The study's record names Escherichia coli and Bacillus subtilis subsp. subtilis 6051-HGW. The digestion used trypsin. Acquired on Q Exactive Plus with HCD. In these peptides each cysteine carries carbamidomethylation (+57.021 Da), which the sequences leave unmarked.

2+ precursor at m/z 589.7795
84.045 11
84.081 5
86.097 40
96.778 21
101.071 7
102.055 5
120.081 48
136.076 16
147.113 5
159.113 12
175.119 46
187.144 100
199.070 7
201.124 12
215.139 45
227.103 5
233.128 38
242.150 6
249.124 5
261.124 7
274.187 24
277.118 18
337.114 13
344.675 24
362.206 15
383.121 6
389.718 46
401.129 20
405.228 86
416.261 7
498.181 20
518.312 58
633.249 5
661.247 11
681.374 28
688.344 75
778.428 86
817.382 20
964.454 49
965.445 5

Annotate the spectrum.
a1 84.05 | immonium L/I 86.10 | immonium Q 101.07 | immonium Y 136.08 | y1 175.12 | b2 199.07 | internal PY-28 233.13 | internal PY 261.12 | y2 274.19 | b4-18 383.12 | y6^2+ 389.72 | b4 401.13 | y3 405.23 | b5 498.18 | y4 518.31 | a6 633.25 | b6 661.25 | y5 681.37 | y6 778.43

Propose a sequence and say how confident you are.
(pyro)-QSSDPYIMVR
Match confidence: secure
Likely also present: TLFEPGEMVR (2+, m/z 589.80): b2 215.14 | b3 362.21 | y6 688.34 | y7 817.38 | y8 964.45